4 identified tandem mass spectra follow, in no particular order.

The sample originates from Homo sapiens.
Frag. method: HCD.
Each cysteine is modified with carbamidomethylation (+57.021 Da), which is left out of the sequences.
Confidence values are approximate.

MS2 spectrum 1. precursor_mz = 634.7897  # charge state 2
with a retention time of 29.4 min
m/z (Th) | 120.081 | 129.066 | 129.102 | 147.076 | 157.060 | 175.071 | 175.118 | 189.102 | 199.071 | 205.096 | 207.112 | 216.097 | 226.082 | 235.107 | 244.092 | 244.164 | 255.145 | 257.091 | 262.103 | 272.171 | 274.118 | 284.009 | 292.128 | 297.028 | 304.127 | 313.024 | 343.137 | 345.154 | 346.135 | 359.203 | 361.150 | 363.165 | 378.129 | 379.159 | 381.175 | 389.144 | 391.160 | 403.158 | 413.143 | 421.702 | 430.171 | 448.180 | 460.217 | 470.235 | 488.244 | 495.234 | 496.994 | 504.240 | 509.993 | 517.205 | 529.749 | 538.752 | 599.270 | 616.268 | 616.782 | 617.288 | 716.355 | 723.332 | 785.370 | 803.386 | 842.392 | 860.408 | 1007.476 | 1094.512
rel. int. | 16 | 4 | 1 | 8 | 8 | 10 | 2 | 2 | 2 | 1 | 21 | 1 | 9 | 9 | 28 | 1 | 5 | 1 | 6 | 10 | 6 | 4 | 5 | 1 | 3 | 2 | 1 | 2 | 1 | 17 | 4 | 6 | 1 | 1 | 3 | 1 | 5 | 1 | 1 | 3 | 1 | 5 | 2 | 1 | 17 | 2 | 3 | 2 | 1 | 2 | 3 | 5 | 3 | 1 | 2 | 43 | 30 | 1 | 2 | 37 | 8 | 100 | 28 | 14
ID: SSSFGSVEESPR, very high
Monoisotopic mass: 1267.5681 Da
Explained intensity: 86%
Organism: Homo sapiens
Annotated peaks:
Imm-F	120.081
a2	147.076
b2-H2O	157.060
b2	175.071
y1	175.118
int FG	205.096
int SF-CO	207.112
int SF	235.107
b3-H2O	244.092
y2-NH3	255.145
b3	262.103
y2	272.171
int SFG-H2O	274.118
int SFG	292.128
y3	359.203
int SSFG	379.159
b4-H2O	391.160
y8-H2O++	421.702
b5-H2O	448.180
y4-H2O	470.235
y4	488.244
y9-H2O++	495.234
y9++	504.240
y10-H2O++	538.752
y5	617.288
y6	716.355
y7-H2O	785.370
y7	803.386
y8-H2O	842.392
y8	860.408
y9	1007.476
y10	1094.512

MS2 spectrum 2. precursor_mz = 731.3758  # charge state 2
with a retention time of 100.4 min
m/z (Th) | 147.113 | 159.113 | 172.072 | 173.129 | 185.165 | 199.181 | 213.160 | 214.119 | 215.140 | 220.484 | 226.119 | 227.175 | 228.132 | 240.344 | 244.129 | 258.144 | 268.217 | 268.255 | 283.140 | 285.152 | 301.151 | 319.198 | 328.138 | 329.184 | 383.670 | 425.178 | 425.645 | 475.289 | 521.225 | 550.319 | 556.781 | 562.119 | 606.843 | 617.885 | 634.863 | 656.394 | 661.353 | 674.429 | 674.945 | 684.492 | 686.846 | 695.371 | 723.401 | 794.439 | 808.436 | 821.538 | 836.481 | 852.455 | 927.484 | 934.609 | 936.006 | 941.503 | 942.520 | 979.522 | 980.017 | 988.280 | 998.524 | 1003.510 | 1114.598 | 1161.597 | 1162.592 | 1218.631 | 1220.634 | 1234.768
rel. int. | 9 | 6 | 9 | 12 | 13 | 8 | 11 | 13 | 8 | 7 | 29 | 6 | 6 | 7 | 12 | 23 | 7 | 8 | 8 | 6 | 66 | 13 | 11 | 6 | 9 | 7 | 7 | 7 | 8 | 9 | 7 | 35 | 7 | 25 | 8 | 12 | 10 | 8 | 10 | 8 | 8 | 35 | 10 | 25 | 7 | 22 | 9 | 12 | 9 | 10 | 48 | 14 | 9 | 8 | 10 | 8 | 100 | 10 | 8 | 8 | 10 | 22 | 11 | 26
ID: [+43.0058]-SLGYGFVNYVTAK, very high
Monoisotopic mass: 1460.7300 Da
Explained intensity: 39%
Organism: Homo sapiens
Annotated peaks:
y1	147.113
b2-H2O	226.119
b2	244.129
b3-H2O	283.140
b3	301.151
y3	319.198
int GYGF	425.178
y6	695.371
y7	794.439
y8	941.503
y9	998.524
y10	1161.597
y10 isotope	1162.592
y11	1218.631

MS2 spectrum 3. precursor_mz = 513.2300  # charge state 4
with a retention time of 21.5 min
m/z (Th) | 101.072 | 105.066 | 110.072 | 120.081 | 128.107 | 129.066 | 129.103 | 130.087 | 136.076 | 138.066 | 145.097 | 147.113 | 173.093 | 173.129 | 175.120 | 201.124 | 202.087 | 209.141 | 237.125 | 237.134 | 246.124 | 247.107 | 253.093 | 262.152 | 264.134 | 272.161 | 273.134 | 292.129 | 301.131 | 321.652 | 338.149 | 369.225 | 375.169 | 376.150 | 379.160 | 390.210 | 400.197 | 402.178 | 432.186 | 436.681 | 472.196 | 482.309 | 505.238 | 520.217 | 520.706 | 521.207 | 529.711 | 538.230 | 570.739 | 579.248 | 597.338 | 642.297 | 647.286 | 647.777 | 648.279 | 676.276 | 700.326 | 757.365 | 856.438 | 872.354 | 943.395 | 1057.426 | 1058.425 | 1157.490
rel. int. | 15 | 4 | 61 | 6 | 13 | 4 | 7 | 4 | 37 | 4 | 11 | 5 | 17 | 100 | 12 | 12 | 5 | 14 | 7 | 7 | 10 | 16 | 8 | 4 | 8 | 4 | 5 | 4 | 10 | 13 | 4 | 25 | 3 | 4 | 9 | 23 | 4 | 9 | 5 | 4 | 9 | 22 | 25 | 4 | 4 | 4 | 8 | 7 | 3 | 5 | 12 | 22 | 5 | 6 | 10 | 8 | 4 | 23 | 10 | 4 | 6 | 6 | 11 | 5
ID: SIQYTYHVDAN[+0.9840]DHDQSR, very high
Monoisotopic mass: 2048.8824 Da
Explained intensity: 65%
Organism: Homo sapiens
Annotated peaks:
Imm-Q	101.072
Imm-H	110.072
Imm-Y	136.076
a2	173.129
y1	175.120
b2	201.124
int HV-CO	209.141
int HV	237.134
int DH	253.093
y2	262.152
int QY-CO	264.134
int YH-CO	273.134
int QY	292.129
int YH	301.131
y5++	321.652
y6++	379.160
y3	390.210
int YHV	400.197
int TYH	402.178
y11+++	432.186
y7++	436.681
y8++	472.196
y4	505.238
y13+++	520.217
y9-H2O++	520.706
y9-H2O++ isotope	521.207
y9++	529.711
y10-NH3++	570.739
y10++	579.248
y5	642.297
b11++	647.286
y11++	647.777
y7	872.354
y8	943.395
y9	1058.425
y10	1157.490

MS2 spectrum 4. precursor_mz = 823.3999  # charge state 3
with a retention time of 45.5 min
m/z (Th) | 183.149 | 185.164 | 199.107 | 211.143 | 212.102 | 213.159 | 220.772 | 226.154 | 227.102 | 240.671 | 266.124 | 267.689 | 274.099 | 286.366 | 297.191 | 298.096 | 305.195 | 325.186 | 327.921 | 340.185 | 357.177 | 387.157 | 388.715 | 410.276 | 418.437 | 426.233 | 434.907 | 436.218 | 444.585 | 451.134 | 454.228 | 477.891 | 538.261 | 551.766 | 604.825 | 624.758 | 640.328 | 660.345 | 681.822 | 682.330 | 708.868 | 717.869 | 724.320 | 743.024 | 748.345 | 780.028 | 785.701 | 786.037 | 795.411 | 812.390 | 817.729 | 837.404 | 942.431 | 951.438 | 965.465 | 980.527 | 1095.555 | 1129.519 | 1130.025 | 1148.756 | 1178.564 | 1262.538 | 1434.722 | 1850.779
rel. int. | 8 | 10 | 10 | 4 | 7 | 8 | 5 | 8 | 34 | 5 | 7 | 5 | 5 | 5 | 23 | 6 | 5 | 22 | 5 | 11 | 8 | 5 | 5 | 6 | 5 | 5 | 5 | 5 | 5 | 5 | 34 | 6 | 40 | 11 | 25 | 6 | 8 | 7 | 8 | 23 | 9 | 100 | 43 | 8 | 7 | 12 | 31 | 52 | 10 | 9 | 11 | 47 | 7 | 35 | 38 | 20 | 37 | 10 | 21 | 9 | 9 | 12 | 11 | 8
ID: LPGGLEPKGELDCHQLADSFRE, high
Monoisotopic mass: 2467.1802 Da
Explained intensity: 50%
Organism: Homo sapiens
Annotated peaks:
a2	183.149
b2	211.143
int PGG	212.102
int ADS	274.099
a4	297.191
b4	325.186
int LEP	340.185
int GGLE	357.177
int PGGLE	454.228
y4	538.261
y9++	551.766
int PKGELD	640.328
y6	724.320
y21+++	785.701
y21+++ isotope	786.037
parent-NH3+++	817.729
y7	837.404
y16-H2O++	942.431
y16++	951.438
y8	965.465
y20++	1129.519
y20++ isotope	1130.025
y10	1262.538